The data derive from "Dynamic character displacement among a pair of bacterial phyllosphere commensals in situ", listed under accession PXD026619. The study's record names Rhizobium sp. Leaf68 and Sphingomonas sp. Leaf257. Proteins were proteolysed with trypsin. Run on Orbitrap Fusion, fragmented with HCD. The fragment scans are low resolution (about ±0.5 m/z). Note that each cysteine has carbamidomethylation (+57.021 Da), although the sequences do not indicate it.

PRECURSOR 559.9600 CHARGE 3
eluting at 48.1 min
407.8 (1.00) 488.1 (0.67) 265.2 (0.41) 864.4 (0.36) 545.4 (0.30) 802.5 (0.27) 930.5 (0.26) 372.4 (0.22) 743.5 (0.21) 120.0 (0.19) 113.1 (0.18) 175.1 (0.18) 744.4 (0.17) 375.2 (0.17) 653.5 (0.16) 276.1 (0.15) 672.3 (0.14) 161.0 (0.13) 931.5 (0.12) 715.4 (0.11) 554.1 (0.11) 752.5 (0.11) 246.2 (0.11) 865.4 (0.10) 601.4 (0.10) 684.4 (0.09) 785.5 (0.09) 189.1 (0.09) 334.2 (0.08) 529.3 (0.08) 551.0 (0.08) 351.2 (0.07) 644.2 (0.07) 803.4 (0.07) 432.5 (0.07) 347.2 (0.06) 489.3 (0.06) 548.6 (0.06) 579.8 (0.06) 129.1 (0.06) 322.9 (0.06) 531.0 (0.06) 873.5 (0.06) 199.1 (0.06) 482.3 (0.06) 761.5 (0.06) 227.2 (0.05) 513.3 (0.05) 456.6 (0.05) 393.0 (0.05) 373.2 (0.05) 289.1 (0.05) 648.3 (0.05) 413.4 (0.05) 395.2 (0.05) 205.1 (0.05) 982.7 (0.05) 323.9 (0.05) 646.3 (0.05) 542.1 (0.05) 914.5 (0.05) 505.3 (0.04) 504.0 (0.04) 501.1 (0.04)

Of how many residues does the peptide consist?
Peptide length = 15 residues.

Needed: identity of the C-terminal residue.
Arginine, R.

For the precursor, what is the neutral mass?
The expression (m/z − 1.00728) × 3 evaluates to 1676.858 Da.

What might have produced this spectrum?
TDRFTGADLGDVVRR
ID confidence: 0.99

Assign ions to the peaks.
120.0 → Imm-F
175.1 → y1
189.1 → a2
199.1 → b2-18
265.2 → y4^2
322.9 → y5^2
351.2 → y6^2
375.2 → b7^2
407.8 → y7^2
488.1 → y13^3
529.3 → y4 or y10^2
554.1 → prec-18^3
579.8 → y11^2
653.5 → y12^2
684.4 → y6-17
743.5 → b14-18^2
752.5 → b14^2
864.4 → b8
865.4 → b8 iso1